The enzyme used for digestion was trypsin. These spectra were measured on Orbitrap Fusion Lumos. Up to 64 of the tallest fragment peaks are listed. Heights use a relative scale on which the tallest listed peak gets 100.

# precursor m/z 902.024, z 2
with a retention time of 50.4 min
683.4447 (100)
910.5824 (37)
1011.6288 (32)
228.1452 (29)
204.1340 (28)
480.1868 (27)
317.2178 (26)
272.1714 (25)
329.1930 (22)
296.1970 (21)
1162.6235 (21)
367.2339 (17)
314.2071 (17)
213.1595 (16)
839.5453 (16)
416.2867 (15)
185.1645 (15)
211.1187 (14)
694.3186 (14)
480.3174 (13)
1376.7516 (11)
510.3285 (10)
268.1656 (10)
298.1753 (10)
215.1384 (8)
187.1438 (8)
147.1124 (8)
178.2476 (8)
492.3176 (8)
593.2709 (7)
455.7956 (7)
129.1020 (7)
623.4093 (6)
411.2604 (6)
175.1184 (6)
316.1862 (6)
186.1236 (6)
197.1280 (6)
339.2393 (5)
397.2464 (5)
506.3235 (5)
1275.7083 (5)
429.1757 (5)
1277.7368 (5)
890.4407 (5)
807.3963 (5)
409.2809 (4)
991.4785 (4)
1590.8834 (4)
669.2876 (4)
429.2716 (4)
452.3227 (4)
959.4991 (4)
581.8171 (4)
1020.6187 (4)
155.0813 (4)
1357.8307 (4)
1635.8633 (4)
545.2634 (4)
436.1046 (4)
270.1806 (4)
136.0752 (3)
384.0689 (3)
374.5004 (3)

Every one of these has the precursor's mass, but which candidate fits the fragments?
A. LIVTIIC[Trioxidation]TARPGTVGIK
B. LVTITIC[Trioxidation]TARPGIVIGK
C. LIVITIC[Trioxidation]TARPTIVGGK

B (LVTITIC[Trioxidation]TARPGIVIGK).

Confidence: 90%
Fragment assignments: 147.1124 -> y1, 204.1340 -> y2, 317.2178 -> y3, 416.2867 -> y4, 683.4447 -> y7, 839.5453 -> y8, 910.5824 -> y9, 455.7956 -> y9++, 1011.6288 -> y10, 506.3235 -> y10++, 1162.6235 -> y11, 581.8171 -> y11++, 1275.7083 -> y12, 1376.7516 -> y13, 1590.8834 -> y15, 213.1595 -> b2, 314.2071 -> b3, 129.1020 -> y1-H2O, 186.1236 -> y2-H2O, 296.1970 -> b3-H2O, 409.2809 -> b4-H2O, 510.3285 -> b5-H2O, 623.4093 -> b6-H2O, 185.1645 -> a2, 155.0813 -> internal PG, 187.1438 -> internal TI-CO, 197.1280 -> internal TI-H2O, 215.1384 -> internal TI, 228.1452 -> internal AR, 268.1656 -> internal PGI, 270.1806 -> internal GIV, 298.1753 -> internal TIT-H2O, 316.1862 -> internal TIT, 329.1930 -> internal TAR, 367.2339 -> internal PGIV, 429.2716 -> internal TITI, 480.1868 -> internal C[Trioxidation]TAR, 480.3174 -> internal PGIVI